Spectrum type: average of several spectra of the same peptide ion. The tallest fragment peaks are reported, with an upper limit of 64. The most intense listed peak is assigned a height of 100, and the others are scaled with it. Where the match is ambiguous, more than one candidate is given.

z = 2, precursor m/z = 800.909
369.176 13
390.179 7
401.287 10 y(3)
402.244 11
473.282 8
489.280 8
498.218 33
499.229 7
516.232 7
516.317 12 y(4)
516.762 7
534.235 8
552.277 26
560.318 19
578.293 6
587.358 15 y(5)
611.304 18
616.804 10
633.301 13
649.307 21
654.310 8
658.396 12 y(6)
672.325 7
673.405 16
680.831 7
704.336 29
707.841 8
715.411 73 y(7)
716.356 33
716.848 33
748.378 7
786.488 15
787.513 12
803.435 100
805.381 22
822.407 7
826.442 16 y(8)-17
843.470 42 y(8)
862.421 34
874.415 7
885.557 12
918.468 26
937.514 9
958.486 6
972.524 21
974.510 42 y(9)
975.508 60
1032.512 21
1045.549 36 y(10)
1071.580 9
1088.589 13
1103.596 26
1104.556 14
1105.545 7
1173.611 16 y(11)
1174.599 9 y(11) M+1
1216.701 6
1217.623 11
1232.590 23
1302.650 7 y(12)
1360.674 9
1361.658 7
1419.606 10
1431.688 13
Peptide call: LNAEQAMQGAADILR (prob. 99%)
Bond coverage: 10 of 14
Protein match: NADH-quinone oxidoreductase subunit G (nuoG, P33602)
Location: 293-307
Organism: Escherichia coli
Residues the ladder does not order: L1-A3, I13-R15

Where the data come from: The sample analysed here came from Escherichia coli. Fragmentation | HCD.